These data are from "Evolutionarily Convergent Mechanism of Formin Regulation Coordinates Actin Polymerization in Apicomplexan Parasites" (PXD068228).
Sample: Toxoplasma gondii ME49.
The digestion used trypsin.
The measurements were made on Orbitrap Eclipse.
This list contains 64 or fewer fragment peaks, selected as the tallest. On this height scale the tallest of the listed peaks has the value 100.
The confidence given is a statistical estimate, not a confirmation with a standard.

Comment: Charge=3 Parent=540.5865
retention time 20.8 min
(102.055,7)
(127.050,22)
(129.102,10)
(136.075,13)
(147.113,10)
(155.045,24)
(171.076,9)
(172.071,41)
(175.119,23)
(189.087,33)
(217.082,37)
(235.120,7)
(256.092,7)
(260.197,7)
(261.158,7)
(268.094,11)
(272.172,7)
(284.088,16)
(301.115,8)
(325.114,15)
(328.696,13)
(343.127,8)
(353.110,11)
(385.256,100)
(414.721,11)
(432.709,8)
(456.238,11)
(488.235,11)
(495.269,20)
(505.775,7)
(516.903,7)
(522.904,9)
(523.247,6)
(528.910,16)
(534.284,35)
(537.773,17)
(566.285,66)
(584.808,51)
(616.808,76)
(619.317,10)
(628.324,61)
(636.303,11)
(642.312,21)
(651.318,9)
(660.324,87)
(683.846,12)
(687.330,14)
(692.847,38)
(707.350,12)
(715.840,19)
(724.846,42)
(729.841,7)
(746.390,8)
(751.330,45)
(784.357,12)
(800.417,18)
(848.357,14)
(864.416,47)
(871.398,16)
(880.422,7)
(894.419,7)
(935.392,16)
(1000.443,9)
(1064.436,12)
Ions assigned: 385.256 is y3+ | 660.324 is y12++ | 616.808 is y11++ | 566.285 is y10++ | 628.324 is y12-CH4SO++ | 584.808 is y11-CH4SO++ | 724.846 is y13++ | 172.071 is b2+ | 692.847 is y13-CH4SO++ | 217.082 is int ES | 534.284 is y10-CH4SO++ | 189.087 is int ST | 155.045 is b2-NH3+ | 175.119 is y1+ | 715.840 is y13-H2O++ | 537.773 is y9++ | 284.088 is b3-NH3+ | 328.696 is y5++ | 488.235 is y8++ | 456.238 is y8-CH4SO++ | 414.721 is y7++ | 171.076 is int ST-H2O | 651.318 is y12-H2O++ | 301.115 is b3+ | 505.775 is y9-CH4SO++ | 102.055 is E immonium
Best match: GNESTGVM(ox)GDRDPLR (confidence 0.99)
Modifications: oxidation on M8
Backbone bonds with an ion: 10 of 14
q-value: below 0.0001
Observed mass: 1618.738 Da